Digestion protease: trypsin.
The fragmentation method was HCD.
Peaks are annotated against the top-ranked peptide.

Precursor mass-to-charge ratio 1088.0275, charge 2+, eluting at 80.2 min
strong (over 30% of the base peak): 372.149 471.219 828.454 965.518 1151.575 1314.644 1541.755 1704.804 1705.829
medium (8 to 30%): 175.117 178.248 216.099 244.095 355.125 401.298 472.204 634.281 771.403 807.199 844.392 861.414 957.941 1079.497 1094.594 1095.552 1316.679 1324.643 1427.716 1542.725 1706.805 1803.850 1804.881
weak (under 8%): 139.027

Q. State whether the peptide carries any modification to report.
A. Nope.

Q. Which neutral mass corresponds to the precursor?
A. Take the m/z, subtract 1.00728, multiply what remains by 2, and you get 2174.040 Da.

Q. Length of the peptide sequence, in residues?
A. Its length is 18 residues.

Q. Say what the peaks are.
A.
- 1314.644: y11+
- 828.454: y7+
- 372.149: b3+
- 1151.575: y10+
- 965.518: y8+
- 1704.804: y14+
- 1541.755: y13+
- 471.219: b4+
- 861.414: b7+
- 1427.716: y12+
- 355.125: b3-NH3+
- 1079.497: parent-NH3++
- 175.117: y1+
- 216.099: a2+
- 844.392: b7-NH3+
- 634.281: b5+
- 244.095: b2+
- 771.403: y13++

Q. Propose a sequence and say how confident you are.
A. NEQVYNIYGEHPNSELLR
Posterior probability: 99%